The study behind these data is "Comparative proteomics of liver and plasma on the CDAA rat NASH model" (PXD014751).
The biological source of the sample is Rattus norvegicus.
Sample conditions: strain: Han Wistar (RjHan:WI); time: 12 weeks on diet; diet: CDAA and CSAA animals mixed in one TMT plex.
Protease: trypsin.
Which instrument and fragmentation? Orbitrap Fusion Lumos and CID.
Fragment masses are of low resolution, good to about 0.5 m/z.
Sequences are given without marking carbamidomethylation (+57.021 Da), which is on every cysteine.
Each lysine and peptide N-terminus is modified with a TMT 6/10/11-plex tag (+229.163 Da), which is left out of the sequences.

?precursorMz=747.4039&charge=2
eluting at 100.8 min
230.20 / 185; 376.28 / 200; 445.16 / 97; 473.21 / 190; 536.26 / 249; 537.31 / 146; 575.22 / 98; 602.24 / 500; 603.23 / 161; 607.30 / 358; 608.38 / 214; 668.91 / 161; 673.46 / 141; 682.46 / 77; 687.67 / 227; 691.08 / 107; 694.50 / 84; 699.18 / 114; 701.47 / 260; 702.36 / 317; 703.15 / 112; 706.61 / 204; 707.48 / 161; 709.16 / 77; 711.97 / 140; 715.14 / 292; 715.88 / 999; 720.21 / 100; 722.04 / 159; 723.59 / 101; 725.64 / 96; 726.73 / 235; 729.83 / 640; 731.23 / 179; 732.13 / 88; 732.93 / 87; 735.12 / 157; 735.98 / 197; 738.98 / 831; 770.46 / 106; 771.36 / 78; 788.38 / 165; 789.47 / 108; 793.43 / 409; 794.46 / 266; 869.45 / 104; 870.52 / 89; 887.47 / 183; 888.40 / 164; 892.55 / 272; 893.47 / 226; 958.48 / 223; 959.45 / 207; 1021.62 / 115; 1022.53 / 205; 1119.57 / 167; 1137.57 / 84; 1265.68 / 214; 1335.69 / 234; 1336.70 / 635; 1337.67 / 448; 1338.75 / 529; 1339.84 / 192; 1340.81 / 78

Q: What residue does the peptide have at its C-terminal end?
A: It is lysine (K).

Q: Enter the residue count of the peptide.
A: The peptide is 10 residues long.

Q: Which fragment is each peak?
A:
y1 +K	376.28
y2 +C	536.26
y3 +A	607.30
y5 +SV	793.43
y6 +V	892.55
y7 +E	1021.62
b3 +GGE	473.21
b4 +E	602.24
b5 +V	701.47
b6 +S	788.38
b7 +V	887.47
b8 +A	958.48
b6-H2O	770.46
b7-H2O	869.45
a3	445.16
b4 M+1	603.23
b6 M+1	789.47
y5 M+1	794.46

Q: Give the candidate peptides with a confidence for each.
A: GGEEVSVACK
Probability: 0.99

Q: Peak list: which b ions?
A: b3, b4, b5, b6, b7 and b8.

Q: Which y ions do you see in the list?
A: y1, y2, y3, y5, y6 and y7.

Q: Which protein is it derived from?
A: Alpha-2-HS-glycoprotein (Ahsg, P24090), residues 239 to 248.

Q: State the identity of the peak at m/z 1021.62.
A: Identity of m/z 1021.62: y7 - the last 7 residues (EVSVACK), charge 1+.